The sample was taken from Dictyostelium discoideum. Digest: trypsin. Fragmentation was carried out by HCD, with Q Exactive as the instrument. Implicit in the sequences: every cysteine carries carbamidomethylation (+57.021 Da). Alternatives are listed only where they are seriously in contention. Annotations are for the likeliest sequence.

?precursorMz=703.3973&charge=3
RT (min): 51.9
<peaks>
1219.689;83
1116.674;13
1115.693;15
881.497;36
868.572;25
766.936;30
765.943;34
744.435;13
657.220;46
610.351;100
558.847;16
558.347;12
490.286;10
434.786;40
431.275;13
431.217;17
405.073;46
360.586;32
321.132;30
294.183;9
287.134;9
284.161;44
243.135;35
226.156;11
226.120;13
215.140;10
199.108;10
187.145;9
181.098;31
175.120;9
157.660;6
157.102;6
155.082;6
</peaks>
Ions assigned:
610.351 y10++
1219.689 y10
284.161 b3-H2O
881.497 y7
243.135 LE internal
765.943 y13++
181.098 PT-H2O internal
431.217 b4
744.435 y6
226.120 PQ internal
431.275 y3
215.140 TL internal
199.108 PT internal
187.145 TL-CO internal
175.120 y1
ID: STLEFPTIPQIHVVDQKR
ID confidence: 90%
Calculated mass: 2107.1426 Da | Precursor mass error: +13.0 ppm | Explained intensity: 56% | Bonds covered: 7 of 17 | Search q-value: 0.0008 | Species: Dictyostelium discoideum | Neutral mass: 2107.170 Da | Order not shown by the fragments: S1-E4, P6-I8, P9-I11, V13-D15, Q16-K17